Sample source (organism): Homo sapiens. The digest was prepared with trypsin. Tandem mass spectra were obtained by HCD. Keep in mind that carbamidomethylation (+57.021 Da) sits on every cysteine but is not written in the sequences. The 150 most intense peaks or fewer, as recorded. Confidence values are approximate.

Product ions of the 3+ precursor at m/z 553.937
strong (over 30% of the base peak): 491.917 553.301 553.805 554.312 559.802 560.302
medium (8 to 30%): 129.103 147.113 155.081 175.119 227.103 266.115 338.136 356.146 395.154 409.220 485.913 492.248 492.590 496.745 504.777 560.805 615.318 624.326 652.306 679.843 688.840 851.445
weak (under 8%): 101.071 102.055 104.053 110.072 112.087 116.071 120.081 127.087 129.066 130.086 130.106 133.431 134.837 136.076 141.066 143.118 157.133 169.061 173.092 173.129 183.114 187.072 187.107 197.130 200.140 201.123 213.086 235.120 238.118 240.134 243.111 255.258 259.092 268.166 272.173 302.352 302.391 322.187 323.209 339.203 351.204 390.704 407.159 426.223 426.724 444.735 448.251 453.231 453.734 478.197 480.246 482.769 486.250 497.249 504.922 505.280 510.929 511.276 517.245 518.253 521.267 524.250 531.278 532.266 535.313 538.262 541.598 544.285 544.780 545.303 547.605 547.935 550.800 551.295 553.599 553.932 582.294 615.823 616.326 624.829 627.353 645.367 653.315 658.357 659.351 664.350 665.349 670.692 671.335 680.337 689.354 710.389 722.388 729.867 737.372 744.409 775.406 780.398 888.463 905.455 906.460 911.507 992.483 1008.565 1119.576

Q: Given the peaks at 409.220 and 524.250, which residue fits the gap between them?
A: The spacing comes out at 115.030. That corresponds to aspartate (D), residue mass 115.027.

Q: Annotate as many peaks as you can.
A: 175.119 is y1, 322.187 is y2, 409.220 is y3, 524.250 is y4, 652.306 is y5, 780.398 is y6, 390.704 is y6^2+, 851.445 is y7, 426.223 is y7^2+, 482.769 is y8^2+, 511.276 is y9^2+, 559.802 is y10^2+, 624.326 is y11^2+, 688.840 is y12^2+, 737.372 is y13^2+, 491.917 is y13^3+, 187.072 is b2, 550.800 is y10-H2O^2+, 551.295 is y10-NH3^2+, 615.318 is y11-H2O^2+, 679.843 is y12-H2O^2+, 169.061 is b2-H2O, 266.115 is b3-H2O, 395.154 is b4-H2O, 102.055 is a1, 547.935 is precursor-H2O^3+, 127.087 is int. GP-CO, 155.081 is int. GP, 200.140 is int. AK, 227.103 is int. PE, 259.092 is int. EE, 268.166 is int. PGL, 338.136 is int. PEE-H2O, 339.203 is int. PGLA, 356.146 is int. PEE, 478.197 is int. QDSF, 101.071 is imm Q, 112.087 is imm R-NH3, 120.081 is imm F, 426.724 is y7^2+ M+1, 492.248 is y13^3+ M+1, 560.302 is y10^2+ M+1, 560.805 is y10^2+ M+2, 615.823 is y11-H2O^2+ M+1, 616.326 is y11-H2O^2+ M+2, 624.829 is y11^2+ M+1, 653.315 is y5 M+1

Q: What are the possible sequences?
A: EGPEEPGLAKQDSFR
Confidence: secure